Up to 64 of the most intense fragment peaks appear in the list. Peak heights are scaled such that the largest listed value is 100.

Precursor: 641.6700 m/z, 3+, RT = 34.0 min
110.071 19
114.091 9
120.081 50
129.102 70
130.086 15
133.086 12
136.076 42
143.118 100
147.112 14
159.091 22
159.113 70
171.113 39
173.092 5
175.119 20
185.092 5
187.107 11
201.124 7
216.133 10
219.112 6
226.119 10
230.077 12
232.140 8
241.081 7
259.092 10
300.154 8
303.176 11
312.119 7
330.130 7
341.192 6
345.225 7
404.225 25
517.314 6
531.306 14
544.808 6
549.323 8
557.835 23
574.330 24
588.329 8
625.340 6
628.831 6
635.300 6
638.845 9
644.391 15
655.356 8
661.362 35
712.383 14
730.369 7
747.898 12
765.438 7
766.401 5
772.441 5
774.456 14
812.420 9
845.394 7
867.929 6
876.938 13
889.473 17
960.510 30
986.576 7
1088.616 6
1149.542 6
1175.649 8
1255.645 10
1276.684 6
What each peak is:
* 120.081 = imm. F
* 143.118 = a2
* 171.113 = b2
* 175.119 = y1
* 201.124 = int(LS)
* 216.133 = int(SK)
* 219.112 = int(AF)
* 241.081 = int(EE-H2O)
* 259.092 = int(EE)
* 300.154 = b3
* 303.176 = y3
* 312.119 = int(EEA-H2O)
* 330.130 = int(EEA)
* 404.225 = y4
* 517.314 = y5
* 544.808 = y11^2
* 574.330 = y6
* 588.329 = y12^2
* 638.845 = y13^2
* 661.362 = y7
* 712.383 = y14^2
* 747.898 = y15^2
* 774.456 = y8
* 812.420 = y16^2
* 867.929 = y17-H2O^2
* 876.938 = y17^2
* 889.473 = y9
* 960.510 = y10
* 1088.616 = y11
* 1149.542 = b11
* 1175.649 = y12
* 1276.684 = y13
ID: GIEEAFTSKADLSGITGAR 0.90
Modified residues: none
Elemental formula: C82H135N23O30
Theoretical neutral mass: 1921.9745 Da
Precursor error: +7.1 ppm
Explained intensity: 53%
Backbone bonds with an ion: 16 of 18
Protein match: Alpha-1-antichymotrypsin (SERPINA3, P01011)
Order not shown by the fragments: G1-I2, G17-A18

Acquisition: The sample comes from Homo sapiens. Sample details: material: urine; clinical group: healthy; extract: protein fraction (ultrafiltration retentate, digested); fraction: fraction 6; method: LC-MS/MS, Q Exactive. Fragmentation type: HCD.